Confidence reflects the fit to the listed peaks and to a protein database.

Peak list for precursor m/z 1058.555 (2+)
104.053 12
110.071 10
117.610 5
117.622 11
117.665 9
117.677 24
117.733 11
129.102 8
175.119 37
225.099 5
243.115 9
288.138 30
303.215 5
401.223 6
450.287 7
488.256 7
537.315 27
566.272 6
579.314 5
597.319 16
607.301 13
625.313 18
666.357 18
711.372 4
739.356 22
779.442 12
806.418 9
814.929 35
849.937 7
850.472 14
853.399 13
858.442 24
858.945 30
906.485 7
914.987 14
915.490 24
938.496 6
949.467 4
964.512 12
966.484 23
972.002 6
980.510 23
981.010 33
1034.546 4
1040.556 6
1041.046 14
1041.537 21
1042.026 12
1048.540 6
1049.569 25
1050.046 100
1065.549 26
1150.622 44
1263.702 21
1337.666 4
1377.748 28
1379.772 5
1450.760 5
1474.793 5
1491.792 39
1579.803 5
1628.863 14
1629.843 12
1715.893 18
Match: GVMLSHNNLVSNALESFKR
Confidence in the match: 99%
Elemental formula: C91H150N28O28S
Explained intensity: 80%
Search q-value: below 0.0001
Order not fixed by the main ion series: G1-V2
Interpreted peaks: 104.053 (immonium M); 110.071 (immonium H); 129.102 (a2); 175.119 (y1); 225.099 (internal SH); 288.138 (b3); 303.215 (y2); 401.223 (b4); 450.287 (y3); 488.256 (b5); 537.315 (y4); 597.319 (a6); 607.301 (b6-H2O); 625.313 (b6); 666.357 (y5); 739.356 (b7); 779.442 (y6); 806.418 (y14-NH3++); 814.929 (y14++); 849.937 (y15-NH3++); 850.472 (y7); 853.399 (b8); 858.442 (y15++); 858.945 (y15++ isotope); 914.987 (y16++); 915.490 (y16++ isotope); 949.467 (b9-NH3); 964.512 (y8); 966.484 (b9); 972.002 (y17-NH3++); 980.510 (y17++); 981.010 (y17++ isotope); 1050.046 (precursor-NH3++); 1065.549 (b10); 1150.622 (y10); 1263.702 (y11); 1337.666 (b13); 1377.748 (y12); 1450.760 (b14); 1491.792 (y13); 1579.803 (b15); 1628.863 (y14); 1715.893 (y15)

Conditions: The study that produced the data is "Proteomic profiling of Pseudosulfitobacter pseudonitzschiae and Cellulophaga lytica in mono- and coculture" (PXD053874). Organisms in this study: Cellulophaga lytica and Pseudosulfitobacter pseudonitzschiae. Conditions of this sample: material: cells from agar colonies; medium: RMAR agar (1.2% agar). The proteins had been digested by trypsin. Acquisition details: instrument Orbitrap Exploris 480, fragmentation HCD.